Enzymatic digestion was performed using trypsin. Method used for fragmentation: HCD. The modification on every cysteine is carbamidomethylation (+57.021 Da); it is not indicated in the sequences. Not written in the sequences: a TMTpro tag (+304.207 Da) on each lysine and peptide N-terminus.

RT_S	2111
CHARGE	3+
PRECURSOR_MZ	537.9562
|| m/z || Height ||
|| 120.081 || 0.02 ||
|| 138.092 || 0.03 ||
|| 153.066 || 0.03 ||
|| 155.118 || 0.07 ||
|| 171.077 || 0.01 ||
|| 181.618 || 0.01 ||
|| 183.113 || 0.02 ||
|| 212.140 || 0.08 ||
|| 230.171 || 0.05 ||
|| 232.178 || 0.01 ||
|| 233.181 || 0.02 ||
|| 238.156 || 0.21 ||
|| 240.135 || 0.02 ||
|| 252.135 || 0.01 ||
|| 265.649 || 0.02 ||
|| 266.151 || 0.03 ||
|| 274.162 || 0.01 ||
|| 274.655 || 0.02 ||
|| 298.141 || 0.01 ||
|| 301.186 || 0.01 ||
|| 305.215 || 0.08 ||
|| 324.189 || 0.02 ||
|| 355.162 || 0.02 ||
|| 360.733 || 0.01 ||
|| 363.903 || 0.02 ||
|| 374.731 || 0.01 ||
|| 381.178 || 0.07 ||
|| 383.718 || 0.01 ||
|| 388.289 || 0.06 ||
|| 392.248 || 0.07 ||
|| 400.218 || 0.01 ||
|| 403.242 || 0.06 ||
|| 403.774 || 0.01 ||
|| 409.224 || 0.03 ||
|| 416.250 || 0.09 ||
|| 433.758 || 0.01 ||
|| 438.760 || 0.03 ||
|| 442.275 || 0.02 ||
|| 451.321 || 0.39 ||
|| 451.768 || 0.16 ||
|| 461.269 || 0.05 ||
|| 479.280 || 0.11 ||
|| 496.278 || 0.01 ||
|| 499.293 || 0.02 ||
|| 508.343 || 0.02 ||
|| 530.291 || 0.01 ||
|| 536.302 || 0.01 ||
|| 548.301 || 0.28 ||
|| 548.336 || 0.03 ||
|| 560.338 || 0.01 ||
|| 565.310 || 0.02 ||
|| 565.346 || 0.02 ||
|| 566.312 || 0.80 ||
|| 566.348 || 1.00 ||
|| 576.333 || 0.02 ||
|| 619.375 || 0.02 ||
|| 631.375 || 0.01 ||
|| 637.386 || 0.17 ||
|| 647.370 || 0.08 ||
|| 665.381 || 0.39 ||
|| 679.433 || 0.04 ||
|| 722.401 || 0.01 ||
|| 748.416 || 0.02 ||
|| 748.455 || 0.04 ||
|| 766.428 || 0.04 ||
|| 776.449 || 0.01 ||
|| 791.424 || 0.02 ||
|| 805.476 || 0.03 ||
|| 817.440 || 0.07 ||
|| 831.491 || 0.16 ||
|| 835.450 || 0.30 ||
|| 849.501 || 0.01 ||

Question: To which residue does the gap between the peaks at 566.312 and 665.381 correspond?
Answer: That is a gap of 99.069, so it matches valine (V) (residue mass 99.068).

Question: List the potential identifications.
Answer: SSSVTS(ph)IDK
Est. probability: 0.99
Runners-up: n/a

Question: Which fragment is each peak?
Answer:
mz,ion
305.215,cleaved tag
374.731,y4-98^2
392.248,b1
451.321,y1
461.269,b2-18
479.280,b2
548.301,b3-18
548.336,y2-18
566.312,b3
566.348,y2
637.386,a4
647.370,b4-18
665.381,b4
679.433,y3
748.416,b5-18
748.455,y4-98
766.428,b5
835.450,b6-98
849.501,y5-98

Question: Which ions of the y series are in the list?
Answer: y1, y2 and y3.